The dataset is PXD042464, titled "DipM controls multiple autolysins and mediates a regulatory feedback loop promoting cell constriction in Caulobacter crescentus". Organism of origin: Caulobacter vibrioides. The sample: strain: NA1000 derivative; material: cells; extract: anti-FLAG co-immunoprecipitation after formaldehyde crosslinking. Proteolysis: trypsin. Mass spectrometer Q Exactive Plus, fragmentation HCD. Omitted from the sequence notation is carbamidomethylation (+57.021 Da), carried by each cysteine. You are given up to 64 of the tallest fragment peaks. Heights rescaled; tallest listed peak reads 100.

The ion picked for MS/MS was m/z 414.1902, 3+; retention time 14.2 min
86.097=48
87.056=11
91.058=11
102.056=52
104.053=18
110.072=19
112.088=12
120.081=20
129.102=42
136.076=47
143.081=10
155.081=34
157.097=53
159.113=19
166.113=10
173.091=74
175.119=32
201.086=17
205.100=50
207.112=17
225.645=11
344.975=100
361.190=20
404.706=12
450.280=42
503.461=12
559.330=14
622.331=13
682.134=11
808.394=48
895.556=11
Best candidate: AETMGEGDFRK [high]
Modified residues: none; Error: -5.3 ppm; Neutral mass: 1239.549 Da; Residues the ladder does not order: A1-E2, T3-M4, G5-E6, G7-D8, F9-K11
Ions assigned:
450.280 → y3
225.645 → y3^2+
622.331 → y5
808.394 → y7
404.706 → y7^2+
201.086 → b2
129.102 → y1-H2O
173.091 → a2
102.056 → immonium E
104.053 → immonium M
112.088 → immonium R-NH3
120.081 → immonium F